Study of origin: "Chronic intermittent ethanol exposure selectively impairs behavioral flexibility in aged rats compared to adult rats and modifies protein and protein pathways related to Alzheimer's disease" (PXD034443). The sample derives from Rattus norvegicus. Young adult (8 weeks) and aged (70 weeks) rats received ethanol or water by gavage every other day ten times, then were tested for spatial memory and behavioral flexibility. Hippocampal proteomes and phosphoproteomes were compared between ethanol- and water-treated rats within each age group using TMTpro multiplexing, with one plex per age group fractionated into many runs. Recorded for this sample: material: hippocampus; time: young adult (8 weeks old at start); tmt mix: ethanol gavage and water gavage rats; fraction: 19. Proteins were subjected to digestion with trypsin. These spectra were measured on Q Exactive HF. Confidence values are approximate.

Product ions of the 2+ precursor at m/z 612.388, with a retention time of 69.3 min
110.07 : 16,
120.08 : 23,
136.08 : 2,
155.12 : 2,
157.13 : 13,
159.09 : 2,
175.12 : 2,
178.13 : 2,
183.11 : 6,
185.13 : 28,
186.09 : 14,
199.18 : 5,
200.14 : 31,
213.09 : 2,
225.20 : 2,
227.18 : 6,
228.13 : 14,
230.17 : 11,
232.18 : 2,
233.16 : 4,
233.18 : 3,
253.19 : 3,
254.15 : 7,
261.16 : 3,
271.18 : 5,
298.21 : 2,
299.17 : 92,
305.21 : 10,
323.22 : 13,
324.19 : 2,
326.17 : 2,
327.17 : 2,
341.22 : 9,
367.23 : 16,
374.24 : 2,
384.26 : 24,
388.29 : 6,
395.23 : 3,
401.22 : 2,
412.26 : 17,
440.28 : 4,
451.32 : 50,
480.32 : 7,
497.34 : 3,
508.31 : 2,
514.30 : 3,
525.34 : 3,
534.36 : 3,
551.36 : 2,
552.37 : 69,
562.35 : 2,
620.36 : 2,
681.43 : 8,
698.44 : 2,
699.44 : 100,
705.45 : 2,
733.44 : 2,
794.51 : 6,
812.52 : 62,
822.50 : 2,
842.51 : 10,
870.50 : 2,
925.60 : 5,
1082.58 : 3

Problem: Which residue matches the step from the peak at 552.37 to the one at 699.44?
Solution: The difference is 147.07, which corresponds to phenylalanine (F), residue mass 147.07.

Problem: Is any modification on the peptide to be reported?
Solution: Yes, the peptide carries a TMTpro tag on K8.

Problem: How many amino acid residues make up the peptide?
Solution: It contains 8 residues.

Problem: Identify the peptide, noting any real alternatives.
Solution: LANILFTK[TMTpro] (very strong)

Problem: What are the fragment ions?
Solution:
120.08,Imm-F
157.13,a2+
185.13,b2+
186.09,internal-AN
199.18,internal-IL-CO
200.14,internal-NI-CO
227.18,internal-IL
228.13,internal-NI
233.16,internal-LF-CO
261.16,internal-LF
271.18,a3+
299.17,b3+
305.21,cleaved tag
341.22,internal-NIL
374.24,internal-ILF
384.26,a4+
395.23,b4-NH3+
412.26,b4+
451.32,y1+
497.34,a5+
508.31,b5-NH3+
525.34,b5+
534.36,y2-H2O+
552.37,y2+
681.43,y3-H2O+
699.44,y3+
794.51,y4-H2O+
812.52,y4+
925.60,y5+

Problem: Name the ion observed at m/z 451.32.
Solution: m/z 451.32: y1+, the last residue (K), charge 1+.

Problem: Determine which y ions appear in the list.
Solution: y1, y2, y3, y4 and y5.

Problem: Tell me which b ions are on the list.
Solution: b2, b3, b4 and b5.